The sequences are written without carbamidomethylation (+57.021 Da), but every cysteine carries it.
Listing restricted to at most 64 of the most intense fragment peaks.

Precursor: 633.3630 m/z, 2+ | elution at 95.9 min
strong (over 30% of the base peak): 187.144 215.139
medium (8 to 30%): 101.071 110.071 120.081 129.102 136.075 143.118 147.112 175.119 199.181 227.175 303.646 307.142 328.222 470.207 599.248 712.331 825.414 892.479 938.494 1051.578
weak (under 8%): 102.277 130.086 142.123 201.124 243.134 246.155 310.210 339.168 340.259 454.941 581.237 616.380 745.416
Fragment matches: 147.11 = y1 +K, 307.14 = y2 +C, 470.21 = y3 +Y, 599.25 = y4 +E, 712.33 = y5 +L, 825.41 = y6 +L, 938.49 = y7 +L, 1051.58 = y8 +L, 215.14 = b2 +TI, 328.22 = b3 +L, 129.10 = y1-H2O, 130.09 = y1-NH3, 581.24 = y4-H2O, 310.21 = b3-H2O, 187.14 = a2, 199.18 = internal IL-CO, 227.18 = internal IL, 243.13 = internal LE, 340.26 = internal ILL, 136.08 = imm Y
Proposed peptide: TILLLLEYCK (prob. 99%)
Mods: only the fixed ones | Elemental formula: C59H100N12O16S | Theoretical neutral mass: 1264.7101 Da | Precursor error: +1.1 ppm | Share of listed intensity explained: 75% | Backbone bonds with an ion: 8 of 9 | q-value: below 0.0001 | Protein's organism: Streptococcus mutans | Residues whose order the peaks leave open: T1-I2

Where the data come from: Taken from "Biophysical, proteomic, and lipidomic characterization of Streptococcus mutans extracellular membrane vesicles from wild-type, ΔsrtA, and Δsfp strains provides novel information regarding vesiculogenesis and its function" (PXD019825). The sample originates from Streptococcus mutans serotype C. Recorded for this sample: material: cytoplasmic membrane; medium: Terleckyj defined medium; genotype: srtA deletion. The protease here was trypsin. Acquisition was done on Q Exactive HF.